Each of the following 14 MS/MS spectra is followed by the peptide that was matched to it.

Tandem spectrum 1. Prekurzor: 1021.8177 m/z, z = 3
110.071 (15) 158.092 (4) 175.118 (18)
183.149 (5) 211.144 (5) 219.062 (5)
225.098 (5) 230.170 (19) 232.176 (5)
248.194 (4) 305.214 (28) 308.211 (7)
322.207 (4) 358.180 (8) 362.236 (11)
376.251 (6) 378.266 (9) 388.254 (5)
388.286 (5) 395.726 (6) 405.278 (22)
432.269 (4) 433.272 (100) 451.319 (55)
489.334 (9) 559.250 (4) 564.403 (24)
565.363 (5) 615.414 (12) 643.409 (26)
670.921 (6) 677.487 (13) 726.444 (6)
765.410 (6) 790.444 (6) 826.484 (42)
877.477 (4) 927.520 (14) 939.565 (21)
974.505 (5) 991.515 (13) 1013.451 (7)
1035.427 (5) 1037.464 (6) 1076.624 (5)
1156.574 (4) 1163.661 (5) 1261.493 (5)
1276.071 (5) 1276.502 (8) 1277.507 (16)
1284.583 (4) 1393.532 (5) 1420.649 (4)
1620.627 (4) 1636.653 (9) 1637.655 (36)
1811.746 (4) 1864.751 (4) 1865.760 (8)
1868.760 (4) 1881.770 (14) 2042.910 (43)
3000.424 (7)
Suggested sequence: [+304.2071]-QPIM[+15.9949]SNPC[+45.9877]ATNNGGC[+45.9877]SHLC[+45.9877]LIK[+304.2071]
Probability: 0.90
Fragment matches: 451.319 -> y(1); 564.403 -> y(2); 677.487 -> y(3); 826.484 -> y(4); 939.565 -> y(5); 1076.624 -> y(6); 1163.661 -> y(7); 433.272 -> b(1); 643.409 -> b(3); 790.444 -> b(4); 877.477 -> b(5); 991.515 -> b(6); 726.444 -> b(4)-CH4SO; 927.520 -> b(6)-CH4SO; 405.278 -> a(1); 615.414 -> a(3); 183.149 -> internal PI-CO; 211.144 -> internal PI; 225.098 -> internal SH; 358.180 -> internal PIM[+15.9949]; 559.250 -> internal PIM[+15.9949]SN; 110.071 -> immonium H; 305.214 -> cleaved tag

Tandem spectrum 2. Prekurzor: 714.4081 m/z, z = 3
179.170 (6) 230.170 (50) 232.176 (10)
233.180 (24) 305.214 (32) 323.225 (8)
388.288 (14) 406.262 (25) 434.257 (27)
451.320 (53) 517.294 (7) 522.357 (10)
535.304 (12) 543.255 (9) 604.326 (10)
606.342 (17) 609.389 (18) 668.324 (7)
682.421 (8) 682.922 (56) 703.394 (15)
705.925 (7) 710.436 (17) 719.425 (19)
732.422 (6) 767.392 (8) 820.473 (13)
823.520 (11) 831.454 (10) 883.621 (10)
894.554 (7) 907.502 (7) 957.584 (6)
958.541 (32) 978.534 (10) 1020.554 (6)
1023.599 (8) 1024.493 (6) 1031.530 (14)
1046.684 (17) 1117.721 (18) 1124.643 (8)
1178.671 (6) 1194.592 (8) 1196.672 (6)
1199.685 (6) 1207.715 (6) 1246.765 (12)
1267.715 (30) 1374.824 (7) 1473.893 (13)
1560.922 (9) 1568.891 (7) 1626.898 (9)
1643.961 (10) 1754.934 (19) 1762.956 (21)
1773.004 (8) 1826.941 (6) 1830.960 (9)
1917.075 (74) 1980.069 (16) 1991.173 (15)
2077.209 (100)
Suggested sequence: [+304.2071]-EM[+15.9949]SVQEAYK[+304.2071]K[+304.2071]
Probability: 0.99
Fragment matches: 451.320 -> y(1); 883.621 -> y(2); 1046.684 -> y(3); 1117.721 -> y(4); 1246.765 -> y(5); 1374.824 -> y(6); 1473.893 -> y(7); 1560.922 -> y(8); 434.257 -> b(1); 668.324 -> b(3); 767.392 -> b(4); 1024.493 -> b(6); 1643.961 -> y(9)-CH4SO; 517.294 -> b(2)-CH4SO; 604.326 -> b(3)-CH4SO; 703.394 -> b(4)-CH4SO; 831.454 -> b(5)-CH4SO; 1031.530 -> b(7)-CH4SO; 1194.592 -> b(8)-CH4SO; 1626.898 -> b(9)-CH4SO; 406.262 -> a(1); 305.214 -> cleaved tag

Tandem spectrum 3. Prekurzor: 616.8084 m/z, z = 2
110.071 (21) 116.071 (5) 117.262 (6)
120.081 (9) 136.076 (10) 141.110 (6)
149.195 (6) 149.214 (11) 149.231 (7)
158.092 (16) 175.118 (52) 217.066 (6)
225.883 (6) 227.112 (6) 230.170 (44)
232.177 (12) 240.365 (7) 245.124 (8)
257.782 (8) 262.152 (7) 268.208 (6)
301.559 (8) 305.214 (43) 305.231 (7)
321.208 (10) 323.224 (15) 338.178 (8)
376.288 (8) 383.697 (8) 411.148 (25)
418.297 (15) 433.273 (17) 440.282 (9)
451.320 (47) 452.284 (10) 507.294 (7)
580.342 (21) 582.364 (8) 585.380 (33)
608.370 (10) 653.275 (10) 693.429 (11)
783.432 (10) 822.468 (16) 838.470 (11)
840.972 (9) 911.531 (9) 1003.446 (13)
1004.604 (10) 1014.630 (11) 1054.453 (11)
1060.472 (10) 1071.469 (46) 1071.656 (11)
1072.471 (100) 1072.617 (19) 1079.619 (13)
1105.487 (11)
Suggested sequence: [+304.2071]-QFLEC[+45.9877]SR
Probability: 0.90
Fragment matches: 175.118 -> y(1); 262.152 -> y(2); 411.148 -> y(3); 653.275 -> y(5); 433.273 -> b(1); 580.342 -> b(2); 693.429 -> b(3); 822.468 -> b(4); 158.092 -> y(1)-NH3; 245.124 -> y(2)-NH3; 120.081 -> immonium F; 305.214 -> cleaved tag

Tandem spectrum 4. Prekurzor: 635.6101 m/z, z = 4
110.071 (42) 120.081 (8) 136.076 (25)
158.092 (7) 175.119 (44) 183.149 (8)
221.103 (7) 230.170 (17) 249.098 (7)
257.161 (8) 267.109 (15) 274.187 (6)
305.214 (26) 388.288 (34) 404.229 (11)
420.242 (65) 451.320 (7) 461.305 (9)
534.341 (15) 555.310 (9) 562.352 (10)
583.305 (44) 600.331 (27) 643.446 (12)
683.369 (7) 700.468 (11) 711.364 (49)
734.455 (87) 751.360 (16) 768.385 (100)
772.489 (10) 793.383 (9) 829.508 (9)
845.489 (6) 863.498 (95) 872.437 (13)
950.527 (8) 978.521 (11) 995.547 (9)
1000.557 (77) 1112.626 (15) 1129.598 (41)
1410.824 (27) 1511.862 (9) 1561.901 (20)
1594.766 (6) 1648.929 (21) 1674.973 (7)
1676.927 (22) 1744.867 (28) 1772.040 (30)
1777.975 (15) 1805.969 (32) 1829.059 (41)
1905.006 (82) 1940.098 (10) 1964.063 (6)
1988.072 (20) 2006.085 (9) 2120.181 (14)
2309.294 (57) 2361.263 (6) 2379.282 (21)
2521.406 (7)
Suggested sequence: [+304.2071]-DYQGPLK[+304.2071]EHEVTIFVR
Probability: 0.99
Fragment matches: 175.119 -> y(1); 274.187 -> y(2); 534.341 -> y(4); 734.455 -> y(6); 863.498 -> y(7); 1000.557 -> y(8); 1129.598 -> y(9); 1561.901 -> y(10); 1674.973 -> y(11); 1772.040 -> y(12); 1829.059 -> y(13); 2120.181 -> y(15); 420.242 -> b(1); 583.305 -> b(2); 711.364 -> b(3); 768.385 -> b(4); 978.521 -> b(6); 1410.824 -> b(7); 1676.927 -> b(9); 1805.969 -> b(10); 2006.085 -> b(12); 158.092 -> y(1)-NH3; 257.161 -> y(2)-NH3; 404.229 -> y(3)-NH3; 845.489 -> y(7)-H2O; 1940.098 -> y(14)-NH3; 751.360 -> b(4)-NH3; 1988.072 -> b(12)-H2O; 555.310 -> a(2); 683.369 -> a(3); 950.527 -> a(6); 1648.929 -> a(9); 1777.975 -> a(10); 249.098 -> internal EH-H2O; 267.109 -> internal EH; 562.352 -> internal K[+304.2071]E; 643.446 -> internal PLK[+304.2071]; 700.468 -> internal GPLK[+304.2071]; 772.489 -> internal PLK[+304.2071]E; 110.071 -> immonium H; 120.081 -> immonium F; 136.076 -> immonium Y; 305.214 -> cleaved tag

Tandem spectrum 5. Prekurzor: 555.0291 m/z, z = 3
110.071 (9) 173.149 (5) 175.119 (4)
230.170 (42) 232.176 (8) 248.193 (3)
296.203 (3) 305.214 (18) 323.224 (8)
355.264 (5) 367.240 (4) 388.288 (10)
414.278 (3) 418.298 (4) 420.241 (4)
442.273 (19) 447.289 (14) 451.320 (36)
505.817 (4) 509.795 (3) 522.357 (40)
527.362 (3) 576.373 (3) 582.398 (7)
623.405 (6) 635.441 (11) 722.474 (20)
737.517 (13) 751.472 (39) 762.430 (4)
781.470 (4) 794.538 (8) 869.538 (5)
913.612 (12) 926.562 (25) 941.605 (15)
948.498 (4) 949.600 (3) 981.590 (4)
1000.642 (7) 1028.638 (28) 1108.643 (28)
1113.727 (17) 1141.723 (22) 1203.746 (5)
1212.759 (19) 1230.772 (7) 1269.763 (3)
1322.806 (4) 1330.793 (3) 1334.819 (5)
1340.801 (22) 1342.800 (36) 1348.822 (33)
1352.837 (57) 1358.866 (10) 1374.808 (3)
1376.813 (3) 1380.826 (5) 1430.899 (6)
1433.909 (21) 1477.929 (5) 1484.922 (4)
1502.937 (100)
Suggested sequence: [+304.2071]-K[+304.2071]GFSIAK[+304.2071]
Probability: 0.99
Fragment matches: 451.320 -> y(1); 522.357 -> y(2); 635.441 -> y(3); 722.474 -> y(4); 869.538 -> y(5); 926.562 -> y(6); 737.517 -> b(1); 794.538 -> b(2); 941.605 -> b(3); 1028.638 -> b(4); 1141.723 -> b(5); 1212.759 -> b(6); 505.817 -> b(4)-H2O++; 913.612 -> a(3); 1000.642 -> a(4); 1113.727 -> a(5); 305.214 -> cleaved tag

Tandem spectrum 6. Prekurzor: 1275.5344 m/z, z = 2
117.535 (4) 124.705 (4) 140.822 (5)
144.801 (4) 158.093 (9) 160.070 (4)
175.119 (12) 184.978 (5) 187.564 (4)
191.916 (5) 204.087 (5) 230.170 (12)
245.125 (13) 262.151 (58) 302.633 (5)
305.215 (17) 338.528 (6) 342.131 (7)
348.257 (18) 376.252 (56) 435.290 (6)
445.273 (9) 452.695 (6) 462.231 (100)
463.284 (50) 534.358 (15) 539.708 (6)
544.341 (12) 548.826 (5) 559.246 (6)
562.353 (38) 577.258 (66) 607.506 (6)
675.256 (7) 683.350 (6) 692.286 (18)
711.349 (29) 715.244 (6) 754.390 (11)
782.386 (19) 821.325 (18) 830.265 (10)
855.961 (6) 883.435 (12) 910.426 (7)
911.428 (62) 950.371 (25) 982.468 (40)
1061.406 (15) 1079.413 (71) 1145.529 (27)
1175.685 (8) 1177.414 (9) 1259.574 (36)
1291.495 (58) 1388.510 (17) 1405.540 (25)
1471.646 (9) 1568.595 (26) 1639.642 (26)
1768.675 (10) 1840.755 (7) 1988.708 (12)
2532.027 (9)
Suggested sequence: [+304.2071]-ASVC[+45.9877]AEAYNPDEEEDDAESR
Probability: 0.90
Fragment matches: 175.119 -> y(1); 262.151 -> y(2); 462.231 -> y(4); 577.258 -> y(5); 692.286 -> y(6); 821.325 -> y(7); 950.371 -> y(8); 1079.413 -> y(9); 1291.495 -> y(11); 1405.540 -> y(12); 1568.595 -> y(13); 1639.642 -> y(14); 1768.675 -> y(15); 1988.708 -> y(17); 376.252 -> b(1); 463.284 -> b(2); 562.353 -> b(3); 711.349 -> b(4); 782.386 -> b(5); 911.428 -> b(6); 982.468 -> b(7); 1145.529 -> b(8); 1259.574 -> b(9); 1471.646 -> b(11); 158.093 -> y(1)-NH3; 245.125 -> y(2)-NH3; 559.246 -> y(5)-H2O; 675.256 -> y(6)-NH3; 1061.406 -> y(9)-H2O; 1177.414 -> y(10)-NH3; 1388.510 -> y(12)-NH3; 445.273 -> b(2)-H2O; 544.341 -> b(3)-H2O; 1840.755 -> b(14)-H2O; 348.257 -> a(1); 435.290 -> a(2); 534.358 -> a(3); 683.350 -> a(4); 754.390 -> a(5); 883.435 -> a(6); 342.131 -> internal PDE; 715.244 -> internal PDEEED; 305.215 -> cleaved tag

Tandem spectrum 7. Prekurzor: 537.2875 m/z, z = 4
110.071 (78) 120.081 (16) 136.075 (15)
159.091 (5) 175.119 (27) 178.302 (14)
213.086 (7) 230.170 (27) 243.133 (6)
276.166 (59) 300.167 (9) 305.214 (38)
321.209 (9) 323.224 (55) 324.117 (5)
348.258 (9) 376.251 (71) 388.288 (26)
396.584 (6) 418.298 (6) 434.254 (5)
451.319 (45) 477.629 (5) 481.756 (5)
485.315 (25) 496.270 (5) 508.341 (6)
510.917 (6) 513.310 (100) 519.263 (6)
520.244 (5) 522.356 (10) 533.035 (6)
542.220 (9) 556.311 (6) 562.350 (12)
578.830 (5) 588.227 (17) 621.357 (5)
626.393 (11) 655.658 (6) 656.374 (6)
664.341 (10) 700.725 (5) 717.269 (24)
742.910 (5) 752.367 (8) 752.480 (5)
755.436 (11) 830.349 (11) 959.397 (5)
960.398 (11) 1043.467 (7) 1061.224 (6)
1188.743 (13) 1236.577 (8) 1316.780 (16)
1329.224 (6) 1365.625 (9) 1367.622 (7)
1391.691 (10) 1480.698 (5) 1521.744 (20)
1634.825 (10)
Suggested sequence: [+304.2071]-AHLEK[+304.2071]EIETYC[+45.9877]R
Probability: 0.90
Fragment matches: 175.119 -> y(1); 324.117 -> y(2); 588.227 -> y(4); 717.269 -> y(5); 830.349 -> y(6); 959.397 -> y(7); 1391.691 -> y(8); 376.251 -> b(1); 513.310 -> b(2); 626.393 -> b(3); 755.436 -> b(4); 396.584 -> b(5)+++; 1316.780 -> b(6); 348.258 -> a(1); 485.315 -> a(2); 533.035 -> prec-NH3++++; 243.133 -> internal LE; 562.350 -> internal EK[+304.2071]; 110.071 -> immonium H; 136.075 -> immonium Y; 305.214 -> cleaved tag

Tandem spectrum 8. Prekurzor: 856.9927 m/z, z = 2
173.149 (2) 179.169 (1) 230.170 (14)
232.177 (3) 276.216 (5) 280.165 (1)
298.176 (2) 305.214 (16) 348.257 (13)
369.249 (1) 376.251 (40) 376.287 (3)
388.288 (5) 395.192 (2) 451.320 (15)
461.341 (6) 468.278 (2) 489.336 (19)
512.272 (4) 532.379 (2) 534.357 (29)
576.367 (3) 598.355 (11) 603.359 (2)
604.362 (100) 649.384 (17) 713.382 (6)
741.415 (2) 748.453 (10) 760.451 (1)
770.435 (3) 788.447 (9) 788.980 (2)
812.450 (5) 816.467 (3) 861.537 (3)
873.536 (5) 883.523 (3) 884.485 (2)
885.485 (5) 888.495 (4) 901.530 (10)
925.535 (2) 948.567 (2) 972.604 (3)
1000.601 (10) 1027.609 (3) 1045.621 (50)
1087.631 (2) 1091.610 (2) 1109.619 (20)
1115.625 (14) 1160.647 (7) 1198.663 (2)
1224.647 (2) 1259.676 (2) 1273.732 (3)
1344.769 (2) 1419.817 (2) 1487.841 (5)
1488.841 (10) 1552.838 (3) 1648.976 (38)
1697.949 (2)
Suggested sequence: [+304.2071]-AIDPSLVDM[+15.9949]K[+304.2071]
Probability: 0.99
Fragment matches: 451.320 -> y(1); 598.355 -> y(2); 713.382 -> y(3); 812.450 -> y(4); 925.535 -> y(5); 1109.619 -> y(7); 1224.647 -> y(8); 376.251 -> b(1); 489.336 -> b(2); 604.362 -> b(3); 788.447 -> b(5); 901.530 -> b(6); 1000.601 -> b(7); 1115.625 -> b(8); 534.357 -> y(2)-CH4SO; 649.384 -> y(3)-CH4SO; 748.453 -> y(4)-CH4SO; 861.537 -> y(5)-CH4SO; 948.567 -> y(6)-CH4SO; 1045.621 -> y(7)-CH4SO; 1091.610 -> y(7)-H2O; 1160.647 -> y(8)-CH4SO; 1273.732 -> y(9)-CH4SO; 770.435 -> b(5)-H2O; 883.523 -> b(6)-H2O; 1198.663 -> b(9)-CH4SO; 348.257 -> a(1); 461.341 -> a(2); 576.367 -> a(3); 760.451 -> a(5); 873.536 -> a(6); 972.604 -> a(7); 1087.631 -> a(8); 280.165 -> internal PSL-H2O; 298.176 -> internal PSL; 512.272 -> internal PSLVD; 305.214 -> cleaved tag

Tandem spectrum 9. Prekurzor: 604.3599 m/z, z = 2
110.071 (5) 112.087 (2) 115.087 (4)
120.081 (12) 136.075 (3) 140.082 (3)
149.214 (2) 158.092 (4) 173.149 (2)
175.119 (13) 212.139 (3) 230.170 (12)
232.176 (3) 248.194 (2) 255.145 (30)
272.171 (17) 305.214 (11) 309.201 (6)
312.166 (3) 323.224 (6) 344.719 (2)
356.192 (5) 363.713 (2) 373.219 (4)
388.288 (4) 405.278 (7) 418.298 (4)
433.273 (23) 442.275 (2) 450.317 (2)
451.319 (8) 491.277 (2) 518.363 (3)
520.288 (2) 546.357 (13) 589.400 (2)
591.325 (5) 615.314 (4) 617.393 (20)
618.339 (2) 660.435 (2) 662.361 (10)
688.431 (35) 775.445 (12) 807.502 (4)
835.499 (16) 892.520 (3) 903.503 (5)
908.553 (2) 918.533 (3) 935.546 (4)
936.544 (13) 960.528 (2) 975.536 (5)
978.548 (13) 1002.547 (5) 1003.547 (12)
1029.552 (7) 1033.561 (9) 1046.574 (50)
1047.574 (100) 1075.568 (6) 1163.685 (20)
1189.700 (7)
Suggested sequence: [+304.2071]-QLAAFTPR
Probability: 0.99
Fragment matches: 175.119 -> y(1); 272.171 -> y(2); 373.219 -> y(3); 520.288 -> y(4); 591.325 -> y(5); 662.361 -> y(6); 775.445 -> y(7); 433.273 -> b(1); 546.357 -> b(2); 617.393 -> b(3); 688.431 -> b(4); 835.499 -> b(5); 936.544 -> b(6); 158.092 -> y(1)-NH3; 255.145 -> y(2)-NH3; 356.192 -> y(3)-NH3; 918.533 -> b(6)-H2O; 405.278 -> a(1); 518.363 -> a(2); 589.400 -> a(3); 660.435 -> a(4); 807.502 -> a(5); 908.553 -> a(6); 112.087 -> immonium R-NH3; 120.081 -> immonium F; 305.214 -> cleaved tag

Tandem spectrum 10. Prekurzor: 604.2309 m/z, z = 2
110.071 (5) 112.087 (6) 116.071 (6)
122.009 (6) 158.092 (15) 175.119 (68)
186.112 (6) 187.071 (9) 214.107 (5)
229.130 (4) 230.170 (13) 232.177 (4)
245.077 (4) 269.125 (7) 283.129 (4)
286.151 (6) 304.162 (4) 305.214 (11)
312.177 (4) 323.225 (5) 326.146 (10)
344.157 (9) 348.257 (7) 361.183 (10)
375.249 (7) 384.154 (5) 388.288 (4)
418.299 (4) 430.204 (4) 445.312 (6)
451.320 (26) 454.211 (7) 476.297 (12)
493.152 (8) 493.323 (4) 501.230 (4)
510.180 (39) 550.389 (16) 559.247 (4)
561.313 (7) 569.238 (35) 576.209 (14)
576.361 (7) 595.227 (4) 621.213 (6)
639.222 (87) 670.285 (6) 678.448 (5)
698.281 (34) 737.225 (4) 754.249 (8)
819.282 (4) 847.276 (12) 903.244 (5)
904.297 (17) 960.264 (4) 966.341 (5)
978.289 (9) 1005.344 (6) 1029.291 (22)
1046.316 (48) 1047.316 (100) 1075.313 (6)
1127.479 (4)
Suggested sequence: [+304.2071]-C[+45.9877]DEC[+45.9877]GER
Probability: 0.90
Fragment matches: 175.119 -> y(1); 304.162 -> y(2); 361.183 -> y(3); 510.180 -> y(4); 639.222 -> y(5); 754.249 -> y(6); 454.211 -> b(1); 569.238 -> b(2); 698.281 -> b(3); 847.276 -> b(4); 904.297 -> b(5); 158.092 -> y(1)-NH3; 286.151 -> y(2)-H2O; 344.157 -> y(3)-NH3; 493.152 -> y(4)-NH3; 621.213 -> y(5)-H2O; 737.225 -> y(6)-NH3; 670.285 -> a(3); 819.282 -> a(4); 595.227 -> prec-H2O++; 187.071 -> internal GE; 245.077 -> internal DE; 112.087 -> immonium R-NH3; 305.214 -> cleaved tag

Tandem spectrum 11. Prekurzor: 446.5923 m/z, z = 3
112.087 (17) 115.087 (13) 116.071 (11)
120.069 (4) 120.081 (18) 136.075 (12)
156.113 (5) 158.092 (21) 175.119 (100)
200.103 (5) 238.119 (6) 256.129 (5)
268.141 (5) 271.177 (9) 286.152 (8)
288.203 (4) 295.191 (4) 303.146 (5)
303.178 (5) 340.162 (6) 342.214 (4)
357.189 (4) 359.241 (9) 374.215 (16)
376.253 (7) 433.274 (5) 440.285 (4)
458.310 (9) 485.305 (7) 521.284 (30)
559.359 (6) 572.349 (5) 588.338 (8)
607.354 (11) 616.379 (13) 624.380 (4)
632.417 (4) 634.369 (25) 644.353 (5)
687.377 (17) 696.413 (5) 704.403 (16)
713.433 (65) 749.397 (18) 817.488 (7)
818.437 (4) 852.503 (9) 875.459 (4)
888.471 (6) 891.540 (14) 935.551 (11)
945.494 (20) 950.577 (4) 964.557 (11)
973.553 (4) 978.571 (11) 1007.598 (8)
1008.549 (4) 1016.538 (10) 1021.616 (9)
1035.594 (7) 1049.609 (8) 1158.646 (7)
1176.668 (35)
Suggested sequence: [+304.2071]-AGRDIFAQR
Probability: 0.99
Fragment matches: 175.119 -> y(1); 303.178 -> y(2); 374.215 -> y(3); 521.284 -> y(4); 634.369 -> y(5); 749.397 -> y(6); 376.253 -> b(1); 433.274 -> b(2); 295.191 -> b(3)++; 704.403 -> b(4); 817.488 -> b(5); 964.557 -> b(6); 1035.594 -> b(7); 158.092 -> y(1)-NH3; 286.152 -> y(2)-NH3; 357.189 -> y(3)-NH3; 888.471 -> y(7)-NH3; 945.494 -> y(8)-NH3; 572.349 -> b(3)-NH3; 687.377 -> b(4)-NH3; 1007.598 -> a(7); 200.103 -> internal AQ; 112.087 -> immonium R-NH3; 120.081 -> immonium F

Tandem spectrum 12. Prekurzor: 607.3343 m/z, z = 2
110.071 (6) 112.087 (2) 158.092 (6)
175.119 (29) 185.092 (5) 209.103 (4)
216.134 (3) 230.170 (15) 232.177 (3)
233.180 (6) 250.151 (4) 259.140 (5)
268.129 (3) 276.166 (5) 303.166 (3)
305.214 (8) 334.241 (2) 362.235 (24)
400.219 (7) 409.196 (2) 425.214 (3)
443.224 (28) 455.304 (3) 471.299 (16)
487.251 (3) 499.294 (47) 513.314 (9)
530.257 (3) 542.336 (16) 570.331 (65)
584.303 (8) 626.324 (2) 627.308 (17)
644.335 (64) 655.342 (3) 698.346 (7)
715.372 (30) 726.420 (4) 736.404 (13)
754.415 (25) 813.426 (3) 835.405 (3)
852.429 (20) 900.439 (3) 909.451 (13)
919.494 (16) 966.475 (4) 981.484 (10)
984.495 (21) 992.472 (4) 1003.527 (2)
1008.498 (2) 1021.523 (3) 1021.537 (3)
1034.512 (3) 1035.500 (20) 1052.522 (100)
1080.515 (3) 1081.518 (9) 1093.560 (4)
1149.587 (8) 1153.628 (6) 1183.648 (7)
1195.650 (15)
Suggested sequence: [+304.2071]-GHAPSPSTR
Probability: 0.99
Fragment matches: 175.119 -> y(1); 276.166 -> y(2); 644.335 -> y(6); 715.372 -> y(7); 852.429 -> y(8); 362.235 -> b(1); 499.294 -> b(2); 570.331 -> b(3); 754.415 -> b(5); 158.092 -> y(1)-NH3; 259.140 -> y(2)-NH3; 443.224 -> y(4)-NH3; 530.257 -> y(5)-NH3; 626.324 -> y(6)-H2O; 627.308 -> y(6)-NH3; 698.346 -> y(7)-NH3; 835.405 -> y(8)-NH3; 736.404 -> b(5)-H2O; 1021.537 -> b(8)-H2O; 334.241 -> a(1); 471.299 -> a(2); 542.336 -> a(3); 726.420 -> a(5); 185.092 -> internal PS; 209.103 -> internal HA; 110.071 -> immonium H; 112.087 -> immonium R-NH3; 305.214 -> cleaved tag

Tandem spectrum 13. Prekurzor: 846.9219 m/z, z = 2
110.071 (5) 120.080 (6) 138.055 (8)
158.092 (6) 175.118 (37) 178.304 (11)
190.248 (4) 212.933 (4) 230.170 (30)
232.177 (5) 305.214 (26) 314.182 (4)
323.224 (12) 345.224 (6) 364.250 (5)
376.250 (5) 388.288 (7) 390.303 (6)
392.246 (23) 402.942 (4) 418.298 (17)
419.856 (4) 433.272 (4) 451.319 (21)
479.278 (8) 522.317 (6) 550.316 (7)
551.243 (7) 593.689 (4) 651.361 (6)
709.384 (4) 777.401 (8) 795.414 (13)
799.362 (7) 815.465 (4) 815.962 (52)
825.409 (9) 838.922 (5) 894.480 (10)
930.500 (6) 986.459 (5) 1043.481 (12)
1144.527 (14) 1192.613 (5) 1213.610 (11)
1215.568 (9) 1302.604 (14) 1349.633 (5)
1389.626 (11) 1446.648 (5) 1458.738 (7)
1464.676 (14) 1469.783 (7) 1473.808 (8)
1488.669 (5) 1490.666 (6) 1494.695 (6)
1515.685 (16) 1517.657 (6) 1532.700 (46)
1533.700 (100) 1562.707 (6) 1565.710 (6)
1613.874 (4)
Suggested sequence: [+304.2071]-SSATGSVFTGC[+45.9877]AVR
Probability: 0.90
Fragment matches: 175.118 -> y(1); 345.224 -> y(3); 551.243 -> y(5); 799.362 -> y(7); 392.246 -> b(1); 479.278 -> b(2); 550.316 -> b(3); 651.361 -> b(4); 795.414 -> b(6); 894.480 -> b(7); 158.092 -> y(1)-NH3; 777.401 -> b(6)-H2O; 364.250 -> a(1); 522.317 -> a(3); 120.080 -> immonium F; 305.214 -> cleaved tag

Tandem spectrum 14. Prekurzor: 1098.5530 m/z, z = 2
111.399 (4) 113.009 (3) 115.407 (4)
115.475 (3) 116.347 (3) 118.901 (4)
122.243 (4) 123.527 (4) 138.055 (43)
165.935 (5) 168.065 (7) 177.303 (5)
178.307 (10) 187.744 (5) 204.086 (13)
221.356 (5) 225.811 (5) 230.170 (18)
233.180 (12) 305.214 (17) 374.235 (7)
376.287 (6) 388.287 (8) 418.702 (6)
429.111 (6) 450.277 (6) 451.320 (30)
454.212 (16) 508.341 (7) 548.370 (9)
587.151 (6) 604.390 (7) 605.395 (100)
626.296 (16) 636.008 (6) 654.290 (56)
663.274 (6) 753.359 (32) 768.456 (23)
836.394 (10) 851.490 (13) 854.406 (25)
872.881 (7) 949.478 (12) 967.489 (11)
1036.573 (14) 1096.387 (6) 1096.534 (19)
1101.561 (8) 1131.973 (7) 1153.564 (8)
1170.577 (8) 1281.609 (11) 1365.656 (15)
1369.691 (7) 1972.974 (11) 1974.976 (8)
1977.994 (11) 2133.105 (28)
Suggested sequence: [+304.2071]-C[+45.9877]AEVTLEGQM[+15.9949]YPGK[+304.2071]
Probability: 0.90
Fragment matches: 451.320 -> y(1); 508.341 -> y(2); 605.395 -> y(3); 768.456 -> y(4); 454.212 -> b(1); 654.290 -> b(3); 753.359 -> b(4); 854.406 -> b(5); 967.489 -> b(6); 1096.534 -> b(7); 1153.564 -> b(8); 1281.609 -> b(9); 851.490 -> y(5)-CH4SO; 1036.573 -> y(7)-CH4SO; 836.394 -> b(5)-H2O; 949.478 -> b(6)-H2O; 626.296 -> a(3); 305.214 -> cleaved tag

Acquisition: Material from Mus musculus was analysed. The protein sample was treated with trypsin for digestion. The peptides were measured on Orbitrap Fusion Lumos.